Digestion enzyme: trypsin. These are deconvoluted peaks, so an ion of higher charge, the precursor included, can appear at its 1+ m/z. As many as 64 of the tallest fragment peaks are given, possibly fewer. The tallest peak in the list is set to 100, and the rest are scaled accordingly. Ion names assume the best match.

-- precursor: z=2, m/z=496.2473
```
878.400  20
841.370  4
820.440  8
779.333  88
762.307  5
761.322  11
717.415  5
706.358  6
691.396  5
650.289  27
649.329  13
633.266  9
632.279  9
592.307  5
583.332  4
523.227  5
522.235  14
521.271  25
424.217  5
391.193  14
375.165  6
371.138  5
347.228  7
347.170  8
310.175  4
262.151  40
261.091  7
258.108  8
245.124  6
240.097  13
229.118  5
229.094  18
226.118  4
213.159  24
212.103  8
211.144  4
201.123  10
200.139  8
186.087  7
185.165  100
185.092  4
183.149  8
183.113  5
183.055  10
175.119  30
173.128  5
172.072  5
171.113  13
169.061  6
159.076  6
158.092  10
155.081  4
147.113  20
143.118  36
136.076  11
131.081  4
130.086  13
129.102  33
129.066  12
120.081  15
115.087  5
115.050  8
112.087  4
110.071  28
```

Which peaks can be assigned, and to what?
175.12: y1 | 262.15: y2 | 391.19: y3 | 522.24: y4 | 650.29: y5 | 779.33: y6 | 878.40: y7 | 213.16: b2 | 158.09: y1-NH3 | 245.12: y2-NH3 | 632.28: y5-H2O | 633.27: y5-NH3 | 761.32: y6-H2O | 762.31: y6-NH3 | 185.17: a2 | 201.12: internal VE-CO | 229.12: internal VE | 240.10: internal EQ-H2O | 258.11: internal EQ | 261.09: internal ME | 112.09: immonium R-NH3

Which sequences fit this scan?
1) LVEQMESR (99%)